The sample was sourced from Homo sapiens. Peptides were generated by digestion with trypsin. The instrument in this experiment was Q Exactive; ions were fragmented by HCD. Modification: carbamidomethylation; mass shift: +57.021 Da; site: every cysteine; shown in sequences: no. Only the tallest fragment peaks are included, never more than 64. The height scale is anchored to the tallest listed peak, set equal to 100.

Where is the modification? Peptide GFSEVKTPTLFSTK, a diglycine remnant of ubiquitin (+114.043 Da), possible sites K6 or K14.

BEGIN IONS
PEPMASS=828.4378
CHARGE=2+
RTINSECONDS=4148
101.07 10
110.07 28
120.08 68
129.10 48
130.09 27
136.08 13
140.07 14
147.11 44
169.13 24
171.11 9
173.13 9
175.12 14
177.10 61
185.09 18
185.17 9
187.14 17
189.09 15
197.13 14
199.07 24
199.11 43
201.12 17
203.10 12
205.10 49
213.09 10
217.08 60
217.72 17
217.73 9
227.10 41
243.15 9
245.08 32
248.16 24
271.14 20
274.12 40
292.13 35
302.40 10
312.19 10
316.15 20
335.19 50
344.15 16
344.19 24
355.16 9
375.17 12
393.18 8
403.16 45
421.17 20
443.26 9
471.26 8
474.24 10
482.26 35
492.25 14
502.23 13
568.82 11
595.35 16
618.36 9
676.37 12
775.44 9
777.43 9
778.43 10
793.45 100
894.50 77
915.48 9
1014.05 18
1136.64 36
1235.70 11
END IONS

The answer is K6, corresponding to GFSEVK[+114.0429]TPTLFSTK. There is a fit between y3 at 335.19, y7 at 793.45 and y8 at 894.50 and K6, and none between y3 at 335.19, y7 at 793.45 and y8 at 894.50 and K14.

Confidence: 0.99
Ions assigned:
147.11	y1
248.16	y2
335.19	y3
482.26	y4
595.35	y5
793.45	y7
894.50	y8
1136.64	y9
568.82	y9 2+
1235.70	y10
618.36	y10 2+
205.10	b2
292.13	b3
421.17	b4
129.10	y1-H2O
130.09	y1-NH3
775.44	y7-H2O
274.12	b3-H2O
403.16	b4-H2O
502.23	b5-H2O
177.10	a2
393.18	a4
171.11	internal-TP-CO
189.09	internal-ST
199.07	internal-SE-H2O
199.11	internal-TP
217.08	internal-SE
312.19	internal-PTL
316.15	internal-SEV
344.19	internal-K[+114.0429]T
443.26	internal-VK[+114.0429]T
471.26	internal-EVK[+114.0429]
120.08	imm F